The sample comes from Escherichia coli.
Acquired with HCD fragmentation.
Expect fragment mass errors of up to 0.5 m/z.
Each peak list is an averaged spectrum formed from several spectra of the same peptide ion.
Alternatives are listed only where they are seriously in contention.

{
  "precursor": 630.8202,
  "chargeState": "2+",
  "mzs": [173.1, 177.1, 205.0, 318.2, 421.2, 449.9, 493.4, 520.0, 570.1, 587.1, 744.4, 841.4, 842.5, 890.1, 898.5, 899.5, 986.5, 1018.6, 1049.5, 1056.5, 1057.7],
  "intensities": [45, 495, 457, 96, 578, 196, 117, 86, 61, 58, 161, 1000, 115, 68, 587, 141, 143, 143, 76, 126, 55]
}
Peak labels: 744.4 (y8), 841.4 (y9 +P), 421.2 (y9++), 898.5 (y10 +G), 449.9 (y10++), 493.4 (y11++ +S), 1056.5 (y12 +A), 205.0 (b2 +GF), 986.5 (b11), 520.0 (y12-H2O++), 177.1 (a2), 842.5 (y9 M+1), 899.5 (y10 M+1), 1057.7 (y12 M+1)
Sequence: GFASGPGGNQLAGK, 99%
Theoretical neutral mass: 1259.6258 Da
Intensity explained: 89%
Source protein: Glutathione-regulated potassium-efflux system ancillary protein KefG (kefG, P0A756)
Residues: 91-104
Residues whose order the peaks leave open: G1-F2, G7-L11, A12-K14